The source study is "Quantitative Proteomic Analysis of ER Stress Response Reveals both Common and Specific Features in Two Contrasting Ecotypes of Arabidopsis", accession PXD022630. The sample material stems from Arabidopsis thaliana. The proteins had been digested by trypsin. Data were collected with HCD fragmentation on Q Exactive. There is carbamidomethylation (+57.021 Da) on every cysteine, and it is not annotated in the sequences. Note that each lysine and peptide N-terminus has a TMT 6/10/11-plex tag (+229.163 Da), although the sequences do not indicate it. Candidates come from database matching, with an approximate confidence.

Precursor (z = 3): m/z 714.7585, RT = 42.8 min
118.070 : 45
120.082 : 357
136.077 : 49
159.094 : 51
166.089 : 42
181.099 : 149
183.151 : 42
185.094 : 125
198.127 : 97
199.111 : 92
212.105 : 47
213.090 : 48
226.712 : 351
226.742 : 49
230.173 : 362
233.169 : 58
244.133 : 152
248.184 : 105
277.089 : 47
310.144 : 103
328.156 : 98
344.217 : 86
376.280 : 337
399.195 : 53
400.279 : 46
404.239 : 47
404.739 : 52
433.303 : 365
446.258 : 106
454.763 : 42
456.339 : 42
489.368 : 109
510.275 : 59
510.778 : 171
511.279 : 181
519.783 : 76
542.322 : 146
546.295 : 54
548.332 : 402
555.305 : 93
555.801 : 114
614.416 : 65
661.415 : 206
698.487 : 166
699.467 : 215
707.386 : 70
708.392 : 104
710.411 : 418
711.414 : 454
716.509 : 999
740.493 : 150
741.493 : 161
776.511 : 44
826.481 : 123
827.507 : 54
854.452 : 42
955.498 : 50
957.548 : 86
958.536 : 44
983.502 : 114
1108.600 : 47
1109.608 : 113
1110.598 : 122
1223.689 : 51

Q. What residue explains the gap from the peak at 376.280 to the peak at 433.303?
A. The spacing comes out at 57.023. That corresponds to glycine (G), residue mass 57.021.

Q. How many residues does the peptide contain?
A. Residues: 16.

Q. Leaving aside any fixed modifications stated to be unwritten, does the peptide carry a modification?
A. Yes. Mods: deamidation on N14.

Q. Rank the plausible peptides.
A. NPTPAPTEALFLLN(deam)GK
Certainty: near certain

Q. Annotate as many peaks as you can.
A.
376.280: y1+
433.303: y2+
548.332: y3+
661.415: y4+
344.217: b1+
542.322: b3+
710.411: b5+
1108.600: b9+
310.144: int. PTE-H2O
328.156: int. PTE
399.195: int. APTE
120.082: immonium F
230.173: whole tag

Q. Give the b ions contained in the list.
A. b1, b3, b5 and b9.